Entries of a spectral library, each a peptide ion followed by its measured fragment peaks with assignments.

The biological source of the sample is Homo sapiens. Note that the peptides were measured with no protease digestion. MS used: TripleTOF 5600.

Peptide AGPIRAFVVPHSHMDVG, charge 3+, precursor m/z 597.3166
110.072	8	Imm-H
136.073	7	?
173.093	3	?
175.106	4	y2
233.125	6	?
235.113	4	?
257.194	8	?
261.128	3	?
267.116	14	?
311.144	3	?
340.127	3	?
342.161	3	?
343.210	4	?
353.143	8	?
411.210	3	?
449.185	4	?
459.209	3	?
471.171	8	?
495.298	4	b5
496.595	3	?
539.283	12	?
621.406	3	?
685.385	7	b13++
705.271	5	?
705.285	11	?
705.302	5	?
713.405	9	b7
713.416	7	?
713.429	5	?
741.448	3	?
782.341	3	?
784.481	13	a8
784.499	10	?
784.516	4	?
812.462	7	?
812.473	22	b8
812.494	11	?
812.512	10	?
879.372	14	y8
879.392	11	?
879.415	3	?
883.556	8	a9
883.582	4	?
911.536	10	b9
911.560	16	?
911.582	3	?
1184.077	3	?
1192.978	5	?
1351.712	3	b13-H2O
1369.834	7	?
1369.859	4	?
1401.750	3	?
1490.731	9	?
1491.763	6	?
1615.808	11	b15
1615.837	23	?
1686.868	7	a16
1714.881	10	b16
1714.927	7	?
1771.860	6	?
1789.813	10	?
1789.922	100	prec
1957.026	3	?
2113.911	3	?
Certainty: 0.99